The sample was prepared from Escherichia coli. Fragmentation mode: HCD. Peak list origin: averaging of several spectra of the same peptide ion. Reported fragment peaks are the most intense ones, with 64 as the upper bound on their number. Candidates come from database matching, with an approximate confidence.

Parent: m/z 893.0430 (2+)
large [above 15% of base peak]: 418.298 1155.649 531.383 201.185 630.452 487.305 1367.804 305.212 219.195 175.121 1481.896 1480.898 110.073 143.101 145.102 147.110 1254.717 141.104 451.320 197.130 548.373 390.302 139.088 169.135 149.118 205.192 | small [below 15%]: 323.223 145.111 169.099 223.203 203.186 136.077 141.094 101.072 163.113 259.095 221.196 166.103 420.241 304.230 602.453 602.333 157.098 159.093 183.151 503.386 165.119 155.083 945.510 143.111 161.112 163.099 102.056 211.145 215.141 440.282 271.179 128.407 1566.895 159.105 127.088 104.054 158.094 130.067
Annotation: 175.121 -> y1 | 487.305 -> y4 | 602.333 -> y5 | 945.510 -> y8 | 1155.649 -> y10 | 1254.717 -> y11 | 1367.804 -> y12 | 418.298 -> b1 | 531.383 -> b2 | 630.452 -> b3 | 158.094 -> y1-NH3 | 271.179 -> y2-NH3 | 390.302 -> a1 | 503.386 -> a2 | 169.135 -> int(VP-CO) | 183.151 -> int(PL-CO) | 197.130 -> int(VP) | 211.145 -> int(PL) | 215.141 -> int(LT) | 101.072 -> imm. Q | 102.056 -> imm. E | 305.212 -> intact tag
Rank 1: (itraq8)-ILVPLTIEDAQIR
Estimated probability: 99%
Lower-ranked matches: n/a
Formula: C74[13C]7H141N20[15N]O23
Monoisotopic mass: 1784.0714 Da
Matched intensity: 51%
Bond coverage: 7 of 12
Protein: 4-aminobutyrate aminotransferase GabT (gabT, P22256)
Location: 399-411
Organism: Escherichia coli